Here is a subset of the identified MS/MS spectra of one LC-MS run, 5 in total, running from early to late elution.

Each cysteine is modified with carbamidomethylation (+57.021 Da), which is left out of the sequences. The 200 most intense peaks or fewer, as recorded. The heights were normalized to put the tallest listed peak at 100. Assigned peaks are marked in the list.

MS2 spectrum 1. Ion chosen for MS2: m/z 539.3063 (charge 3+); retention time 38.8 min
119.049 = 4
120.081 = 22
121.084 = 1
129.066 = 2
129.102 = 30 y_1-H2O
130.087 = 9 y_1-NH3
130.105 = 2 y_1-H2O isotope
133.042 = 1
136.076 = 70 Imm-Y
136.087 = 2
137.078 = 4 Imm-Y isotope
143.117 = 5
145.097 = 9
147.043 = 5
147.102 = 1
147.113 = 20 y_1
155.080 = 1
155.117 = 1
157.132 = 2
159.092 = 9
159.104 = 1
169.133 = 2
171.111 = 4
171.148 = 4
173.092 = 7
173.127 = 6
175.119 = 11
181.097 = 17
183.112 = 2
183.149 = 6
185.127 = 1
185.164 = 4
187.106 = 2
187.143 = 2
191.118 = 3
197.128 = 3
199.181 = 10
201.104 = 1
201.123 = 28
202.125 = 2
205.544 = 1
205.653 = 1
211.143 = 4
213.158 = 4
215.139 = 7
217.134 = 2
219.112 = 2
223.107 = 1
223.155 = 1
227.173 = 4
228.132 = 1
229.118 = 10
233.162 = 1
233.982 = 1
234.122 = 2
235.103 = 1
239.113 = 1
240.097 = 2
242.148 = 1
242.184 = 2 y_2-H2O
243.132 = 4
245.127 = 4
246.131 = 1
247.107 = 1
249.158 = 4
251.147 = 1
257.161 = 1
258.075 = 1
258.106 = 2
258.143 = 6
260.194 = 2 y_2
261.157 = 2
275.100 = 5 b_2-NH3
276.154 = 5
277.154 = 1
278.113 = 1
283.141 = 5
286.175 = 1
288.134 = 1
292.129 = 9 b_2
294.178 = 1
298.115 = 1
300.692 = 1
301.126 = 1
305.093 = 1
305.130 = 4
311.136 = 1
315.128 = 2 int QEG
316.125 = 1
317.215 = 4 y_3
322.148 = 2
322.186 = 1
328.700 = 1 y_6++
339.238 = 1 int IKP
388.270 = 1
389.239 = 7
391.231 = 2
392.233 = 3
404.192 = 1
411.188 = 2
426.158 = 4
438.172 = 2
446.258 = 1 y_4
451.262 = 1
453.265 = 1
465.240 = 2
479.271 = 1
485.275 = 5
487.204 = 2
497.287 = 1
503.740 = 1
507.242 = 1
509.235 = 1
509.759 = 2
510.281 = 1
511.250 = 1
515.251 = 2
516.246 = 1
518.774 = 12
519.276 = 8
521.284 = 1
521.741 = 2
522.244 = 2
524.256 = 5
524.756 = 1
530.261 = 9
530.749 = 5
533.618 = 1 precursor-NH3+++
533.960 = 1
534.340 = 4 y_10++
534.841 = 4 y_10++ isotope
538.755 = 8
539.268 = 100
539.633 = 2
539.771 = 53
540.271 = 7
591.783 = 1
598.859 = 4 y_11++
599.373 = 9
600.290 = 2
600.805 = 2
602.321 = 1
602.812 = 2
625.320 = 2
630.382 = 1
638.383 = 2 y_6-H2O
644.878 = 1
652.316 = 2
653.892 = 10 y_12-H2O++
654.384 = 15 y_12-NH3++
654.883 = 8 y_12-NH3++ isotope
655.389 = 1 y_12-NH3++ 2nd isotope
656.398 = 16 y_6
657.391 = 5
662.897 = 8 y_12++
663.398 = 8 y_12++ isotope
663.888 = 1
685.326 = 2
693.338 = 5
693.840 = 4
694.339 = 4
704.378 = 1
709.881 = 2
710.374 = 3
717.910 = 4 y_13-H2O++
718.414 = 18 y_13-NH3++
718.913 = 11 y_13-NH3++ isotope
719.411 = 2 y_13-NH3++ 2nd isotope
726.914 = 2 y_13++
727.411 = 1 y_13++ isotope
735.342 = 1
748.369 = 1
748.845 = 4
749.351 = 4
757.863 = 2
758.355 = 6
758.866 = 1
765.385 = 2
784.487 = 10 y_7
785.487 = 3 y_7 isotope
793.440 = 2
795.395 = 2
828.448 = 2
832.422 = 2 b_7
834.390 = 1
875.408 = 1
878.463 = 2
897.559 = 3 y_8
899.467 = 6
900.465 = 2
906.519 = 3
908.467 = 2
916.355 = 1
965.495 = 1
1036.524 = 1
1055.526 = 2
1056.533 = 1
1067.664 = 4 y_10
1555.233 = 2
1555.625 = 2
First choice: YQQEGLIKPLEGLK, almost certain

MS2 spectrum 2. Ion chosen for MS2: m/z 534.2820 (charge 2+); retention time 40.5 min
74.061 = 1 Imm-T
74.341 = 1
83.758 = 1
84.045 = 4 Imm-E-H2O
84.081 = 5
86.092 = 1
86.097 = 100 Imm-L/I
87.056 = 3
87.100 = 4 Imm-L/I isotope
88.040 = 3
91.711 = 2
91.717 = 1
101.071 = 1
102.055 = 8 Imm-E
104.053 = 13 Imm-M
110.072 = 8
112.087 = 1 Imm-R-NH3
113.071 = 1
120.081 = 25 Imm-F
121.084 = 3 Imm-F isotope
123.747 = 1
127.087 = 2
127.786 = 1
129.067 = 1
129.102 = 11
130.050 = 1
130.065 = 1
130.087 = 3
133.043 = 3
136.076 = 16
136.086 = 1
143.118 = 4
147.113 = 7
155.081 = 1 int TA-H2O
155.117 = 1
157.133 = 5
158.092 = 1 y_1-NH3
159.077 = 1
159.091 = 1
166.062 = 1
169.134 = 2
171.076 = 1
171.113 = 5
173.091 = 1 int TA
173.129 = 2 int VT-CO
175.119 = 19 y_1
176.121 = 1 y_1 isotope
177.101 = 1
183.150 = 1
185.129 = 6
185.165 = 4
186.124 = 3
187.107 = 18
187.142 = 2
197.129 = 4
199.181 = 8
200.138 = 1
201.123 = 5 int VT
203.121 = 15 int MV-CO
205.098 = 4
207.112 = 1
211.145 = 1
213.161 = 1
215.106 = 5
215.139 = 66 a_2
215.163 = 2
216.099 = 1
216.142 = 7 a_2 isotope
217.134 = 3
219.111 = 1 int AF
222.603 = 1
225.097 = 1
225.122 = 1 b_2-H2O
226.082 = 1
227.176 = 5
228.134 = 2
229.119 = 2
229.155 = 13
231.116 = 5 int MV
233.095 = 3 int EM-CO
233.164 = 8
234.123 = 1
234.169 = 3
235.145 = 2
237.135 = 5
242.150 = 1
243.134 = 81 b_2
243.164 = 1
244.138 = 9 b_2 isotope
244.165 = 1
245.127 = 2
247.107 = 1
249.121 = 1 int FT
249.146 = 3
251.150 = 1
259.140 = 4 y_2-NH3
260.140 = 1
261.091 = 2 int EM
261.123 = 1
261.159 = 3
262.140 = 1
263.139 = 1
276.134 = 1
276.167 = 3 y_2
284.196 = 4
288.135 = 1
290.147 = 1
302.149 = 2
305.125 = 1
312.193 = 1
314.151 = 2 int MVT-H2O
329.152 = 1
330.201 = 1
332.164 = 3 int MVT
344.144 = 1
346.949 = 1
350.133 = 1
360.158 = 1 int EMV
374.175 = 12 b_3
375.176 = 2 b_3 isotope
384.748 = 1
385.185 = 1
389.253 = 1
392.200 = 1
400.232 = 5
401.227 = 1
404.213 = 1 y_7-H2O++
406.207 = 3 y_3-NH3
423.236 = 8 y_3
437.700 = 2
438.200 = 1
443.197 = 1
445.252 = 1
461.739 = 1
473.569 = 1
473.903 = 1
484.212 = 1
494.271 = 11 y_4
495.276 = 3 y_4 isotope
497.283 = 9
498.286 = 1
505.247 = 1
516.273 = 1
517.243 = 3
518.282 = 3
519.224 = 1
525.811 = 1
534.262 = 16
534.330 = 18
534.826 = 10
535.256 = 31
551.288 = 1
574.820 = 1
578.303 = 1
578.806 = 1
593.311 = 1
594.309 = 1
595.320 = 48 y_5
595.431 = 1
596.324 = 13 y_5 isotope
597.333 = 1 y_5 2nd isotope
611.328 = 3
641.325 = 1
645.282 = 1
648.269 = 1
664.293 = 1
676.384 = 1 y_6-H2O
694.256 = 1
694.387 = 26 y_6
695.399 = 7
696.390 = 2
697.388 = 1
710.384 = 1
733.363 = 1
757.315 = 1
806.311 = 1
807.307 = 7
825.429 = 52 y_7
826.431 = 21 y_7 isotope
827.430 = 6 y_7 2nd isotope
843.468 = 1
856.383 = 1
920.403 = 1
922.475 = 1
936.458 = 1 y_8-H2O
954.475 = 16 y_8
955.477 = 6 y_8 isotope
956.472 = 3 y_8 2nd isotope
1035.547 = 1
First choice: IEMVTAFTR, almost certain

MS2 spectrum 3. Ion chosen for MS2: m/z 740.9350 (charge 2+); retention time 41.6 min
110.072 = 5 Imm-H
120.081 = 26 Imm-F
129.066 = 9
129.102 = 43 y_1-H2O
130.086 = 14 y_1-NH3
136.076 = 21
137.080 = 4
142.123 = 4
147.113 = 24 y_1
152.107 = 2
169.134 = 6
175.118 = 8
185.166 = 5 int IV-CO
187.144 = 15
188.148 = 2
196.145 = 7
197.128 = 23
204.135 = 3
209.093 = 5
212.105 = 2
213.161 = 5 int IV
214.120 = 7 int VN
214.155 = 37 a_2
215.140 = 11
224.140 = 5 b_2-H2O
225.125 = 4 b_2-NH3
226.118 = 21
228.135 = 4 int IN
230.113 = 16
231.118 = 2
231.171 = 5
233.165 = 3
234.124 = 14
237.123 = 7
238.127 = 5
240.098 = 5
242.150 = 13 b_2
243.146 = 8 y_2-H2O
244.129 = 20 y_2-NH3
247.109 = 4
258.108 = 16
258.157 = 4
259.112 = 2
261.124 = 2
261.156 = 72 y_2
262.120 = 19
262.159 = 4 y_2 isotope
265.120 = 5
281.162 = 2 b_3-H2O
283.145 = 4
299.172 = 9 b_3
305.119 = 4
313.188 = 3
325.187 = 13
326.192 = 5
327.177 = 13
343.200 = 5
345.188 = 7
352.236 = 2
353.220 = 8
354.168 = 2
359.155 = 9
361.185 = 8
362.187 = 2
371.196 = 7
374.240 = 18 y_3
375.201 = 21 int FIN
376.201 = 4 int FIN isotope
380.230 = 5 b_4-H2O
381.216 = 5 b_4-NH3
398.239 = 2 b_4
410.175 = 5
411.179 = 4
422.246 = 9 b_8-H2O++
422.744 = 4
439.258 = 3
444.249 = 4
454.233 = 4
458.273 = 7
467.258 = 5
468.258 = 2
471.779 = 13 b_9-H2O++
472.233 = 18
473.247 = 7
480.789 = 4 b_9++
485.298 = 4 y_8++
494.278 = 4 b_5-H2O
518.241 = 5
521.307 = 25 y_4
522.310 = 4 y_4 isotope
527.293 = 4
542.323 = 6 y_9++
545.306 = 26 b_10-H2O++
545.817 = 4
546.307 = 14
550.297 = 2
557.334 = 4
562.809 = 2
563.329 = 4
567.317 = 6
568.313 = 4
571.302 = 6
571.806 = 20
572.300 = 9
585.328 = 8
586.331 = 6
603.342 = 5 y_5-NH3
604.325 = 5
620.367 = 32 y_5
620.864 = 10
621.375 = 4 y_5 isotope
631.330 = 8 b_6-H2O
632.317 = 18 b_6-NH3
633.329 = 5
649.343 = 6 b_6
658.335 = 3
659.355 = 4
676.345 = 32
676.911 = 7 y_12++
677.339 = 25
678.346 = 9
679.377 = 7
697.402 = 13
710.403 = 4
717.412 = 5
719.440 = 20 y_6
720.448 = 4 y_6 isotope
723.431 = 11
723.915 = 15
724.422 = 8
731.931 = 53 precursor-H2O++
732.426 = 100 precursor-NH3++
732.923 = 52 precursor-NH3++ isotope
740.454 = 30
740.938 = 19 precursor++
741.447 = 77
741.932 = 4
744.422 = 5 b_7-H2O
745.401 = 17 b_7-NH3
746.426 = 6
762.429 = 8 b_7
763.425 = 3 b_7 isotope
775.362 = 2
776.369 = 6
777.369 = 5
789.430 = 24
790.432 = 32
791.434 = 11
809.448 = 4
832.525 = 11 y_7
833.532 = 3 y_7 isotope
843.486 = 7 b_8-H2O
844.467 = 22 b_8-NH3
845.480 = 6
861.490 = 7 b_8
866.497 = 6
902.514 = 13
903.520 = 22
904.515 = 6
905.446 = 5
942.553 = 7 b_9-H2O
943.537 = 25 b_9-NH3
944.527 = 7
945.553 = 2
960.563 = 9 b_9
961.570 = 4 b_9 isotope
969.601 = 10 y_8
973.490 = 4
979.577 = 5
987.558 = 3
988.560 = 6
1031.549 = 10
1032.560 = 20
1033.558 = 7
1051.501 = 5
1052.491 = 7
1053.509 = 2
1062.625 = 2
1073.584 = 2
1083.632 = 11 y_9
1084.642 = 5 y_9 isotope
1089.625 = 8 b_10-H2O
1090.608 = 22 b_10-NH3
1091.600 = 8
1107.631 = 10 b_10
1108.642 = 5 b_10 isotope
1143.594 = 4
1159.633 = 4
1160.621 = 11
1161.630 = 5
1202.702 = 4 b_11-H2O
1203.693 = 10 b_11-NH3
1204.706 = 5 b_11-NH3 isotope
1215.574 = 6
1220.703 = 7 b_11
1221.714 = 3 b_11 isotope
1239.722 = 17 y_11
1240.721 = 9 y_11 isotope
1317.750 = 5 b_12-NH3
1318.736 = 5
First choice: QIGVNHIVVFINK, almost certain

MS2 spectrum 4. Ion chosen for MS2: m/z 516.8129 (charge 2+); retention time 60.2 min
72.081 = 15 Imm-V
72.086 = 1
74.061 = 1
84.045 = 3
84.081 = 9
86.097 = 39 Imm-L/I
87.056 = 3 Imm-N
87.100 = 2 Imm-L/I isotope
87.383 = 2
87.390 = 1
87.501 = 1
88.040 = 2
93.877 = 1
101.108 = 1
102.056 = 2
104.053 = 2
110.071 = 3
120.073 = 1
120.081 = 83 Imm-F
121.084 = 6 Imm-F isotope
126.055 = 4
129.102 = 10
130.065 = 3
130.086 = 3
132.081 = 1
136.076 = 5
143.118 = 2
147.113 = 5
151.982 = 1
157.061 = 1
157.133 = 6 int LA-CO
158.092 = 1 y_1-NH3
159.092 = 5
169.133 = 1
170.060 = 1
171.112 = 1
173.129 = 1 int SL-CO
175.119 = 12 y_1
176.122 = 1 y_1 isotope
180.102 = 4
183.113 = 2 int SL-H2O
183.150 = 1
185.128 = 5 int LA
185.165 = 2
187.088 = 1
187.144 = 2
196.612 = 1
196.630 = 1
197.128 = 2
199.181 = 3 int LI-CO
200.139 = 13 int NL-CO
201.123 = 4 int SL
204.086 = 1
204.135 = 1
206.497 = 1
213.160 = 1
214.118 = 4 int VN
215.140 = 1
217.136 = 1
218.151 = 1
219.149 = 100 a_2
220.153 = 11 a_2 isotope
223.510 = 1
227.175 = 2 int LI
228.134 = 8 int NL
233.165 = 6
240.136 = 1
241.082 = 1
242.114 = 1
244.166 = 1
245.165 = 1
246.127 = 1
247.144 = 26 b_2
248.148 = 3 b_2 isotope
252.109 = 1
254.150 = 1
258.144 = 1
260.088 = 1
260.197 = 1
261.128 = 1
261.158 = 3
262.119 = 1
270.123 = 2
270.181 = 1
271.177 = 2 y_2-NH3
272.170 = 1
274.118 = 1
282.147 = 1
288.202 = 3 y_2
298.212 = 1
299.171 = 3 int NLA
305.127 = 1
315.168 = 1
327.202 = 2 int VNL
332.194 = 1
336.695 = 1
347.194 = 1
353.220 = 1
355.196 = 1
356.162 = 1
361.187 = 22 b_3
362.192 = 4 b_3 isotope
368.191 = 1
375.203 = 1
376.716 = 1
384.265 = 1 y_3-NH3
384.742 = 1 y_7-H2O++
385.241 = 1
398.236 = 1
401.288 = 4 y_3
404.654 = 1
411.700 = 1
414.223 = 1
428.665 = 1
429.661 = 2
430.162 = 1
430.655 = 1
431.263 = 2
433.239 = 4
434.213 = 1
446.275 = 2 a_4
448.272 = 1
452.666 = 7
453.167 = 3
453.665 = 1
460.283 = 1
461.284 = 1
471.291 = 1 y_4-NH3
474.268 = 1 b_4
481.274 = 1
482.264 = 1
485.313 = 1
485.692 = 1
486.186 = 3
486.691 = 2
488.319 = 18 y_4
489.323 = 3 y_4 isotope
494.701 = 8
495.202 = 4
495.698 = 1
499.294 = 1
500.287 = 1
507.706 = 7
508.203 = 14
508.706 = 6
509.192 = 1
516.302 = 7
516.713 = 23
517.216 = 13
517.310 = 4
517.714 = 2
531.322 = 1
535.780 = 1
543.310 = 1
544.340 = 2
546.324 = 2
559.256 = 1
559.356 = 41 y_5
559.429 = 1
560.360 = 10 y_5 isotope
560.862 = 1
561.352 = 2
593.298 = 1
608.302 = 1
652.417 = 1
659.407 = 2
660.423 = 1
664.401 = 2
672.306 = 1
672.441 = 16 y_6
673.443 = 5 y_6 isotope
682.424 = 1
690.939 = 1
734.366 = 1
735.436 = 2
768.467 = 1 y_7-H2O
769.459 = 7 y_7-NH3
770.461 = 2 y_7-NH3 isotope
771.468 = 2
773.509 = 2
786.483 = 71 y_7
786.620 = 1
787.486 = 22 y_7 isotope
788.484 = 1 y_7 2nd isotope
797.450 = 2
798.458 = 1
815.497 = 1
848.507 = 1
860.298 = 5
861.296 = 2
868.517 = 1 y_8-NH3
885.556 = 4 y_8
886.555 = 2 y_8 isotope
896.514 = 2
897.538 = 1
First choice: FVNLASLIR, almost certain

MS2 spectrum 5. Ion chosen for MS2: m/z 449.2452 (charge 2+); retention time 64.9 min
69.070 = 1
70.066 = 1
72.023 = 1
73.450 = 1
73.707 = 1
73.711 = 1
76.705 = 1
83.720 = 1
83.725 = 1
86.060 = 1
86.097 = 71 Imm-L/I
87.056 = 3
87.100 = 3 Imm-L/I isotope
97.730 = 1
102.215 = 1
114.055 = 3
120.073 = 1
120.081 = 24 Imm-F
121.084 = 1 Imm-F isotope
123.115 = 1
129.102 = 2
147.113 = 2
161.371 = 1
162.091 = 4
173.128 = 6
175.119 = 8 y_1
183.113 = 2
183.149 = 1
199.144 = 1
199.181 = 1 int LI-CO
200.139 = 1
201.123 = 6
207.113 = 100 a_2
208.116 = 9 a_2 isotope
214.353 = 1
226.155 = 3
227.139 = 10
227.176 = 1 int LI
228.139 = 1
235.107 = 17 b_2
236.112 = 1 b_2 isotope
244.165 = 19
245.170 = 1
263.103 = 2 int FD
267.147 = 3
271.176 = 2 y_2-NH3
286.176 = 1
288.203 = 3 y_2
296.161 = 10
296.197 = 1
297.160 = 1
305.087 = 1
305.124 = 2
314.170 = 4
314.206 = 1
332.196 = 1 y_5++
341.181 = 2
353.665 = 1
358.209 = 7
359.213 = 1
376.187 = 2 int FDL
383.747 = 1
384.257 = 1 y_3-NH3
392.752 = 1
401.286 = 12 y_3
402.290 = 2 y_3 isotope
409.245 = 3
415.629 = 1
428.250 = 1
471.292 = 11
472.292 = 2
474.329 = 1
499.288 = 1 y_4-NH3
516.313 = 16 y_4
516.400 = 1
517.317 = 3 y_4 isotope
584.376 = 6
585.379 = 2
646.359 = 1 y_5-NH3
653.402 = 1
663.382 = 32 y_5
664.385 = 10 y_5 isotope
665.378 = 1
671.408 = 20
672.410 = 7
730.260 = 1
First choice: SFFDLIR, almost certain

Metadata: The origin of the sample is Psylliodes chrysocephalus. Enzymatic digestion was performed using trypsin. These are HCD spectra acquired on Q Exactive.